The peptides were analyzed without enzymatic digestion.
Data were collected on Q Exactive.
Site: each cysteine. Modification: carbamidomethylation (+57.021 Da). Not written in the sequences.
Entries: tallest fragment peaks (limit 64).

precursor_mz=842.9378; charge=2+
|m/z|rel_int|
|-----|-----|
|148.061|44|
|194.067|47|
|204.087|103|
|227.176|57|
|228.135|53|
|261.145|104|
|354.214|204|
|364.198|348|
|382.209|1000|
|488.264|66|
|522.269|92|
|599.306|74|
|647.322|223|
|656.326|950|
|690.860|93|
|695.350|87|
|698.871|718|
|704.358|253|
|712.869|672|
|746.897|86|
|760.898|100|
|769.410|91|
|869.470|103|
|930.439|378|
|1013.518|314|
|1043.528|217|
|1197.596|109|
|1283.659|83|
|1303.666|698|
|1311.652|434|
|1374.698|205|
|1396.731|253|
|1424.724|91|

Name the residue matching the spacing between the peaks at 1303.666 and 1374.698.
A difference of 71.032 is observed; it matches alanine (A), residue mass 71.037.

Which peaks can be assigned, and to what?
148.061 y(1)
227.176 LL internal
228.135 NL internal
261.145 y(2)
354.214 a(4)
364.198 b(4)-H2O
382.209 b(4)
488.264 y(4)
522.269 y(10) 2+
599.306 b(12) 2+
647.322 b(13)-H2O 2+
656.326 b(13) 2+
704.358 b(14)-NH3 2+
712.869 b(14) 2+
760.898 b(15)-NH3 2+
769.410 b(15) 2+
869.470 b(8)
1013.518 b(10)
1197.596 b(12)
1283.659 a(13)
1303.666 y(12)
1311.652 b(13)
1374.698 y(13)
1396.731 a(14)
1424.724 b(14)

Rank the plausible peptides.
(pyro)-QAKAPYRASGPSNLLE
How sure: very strong, 99%

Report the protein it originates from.
T-cell-interacting, activating receptor on myeloid cells protein 1 (Tarm1, B6A8R8, Mus musculus), residues 200 to 215.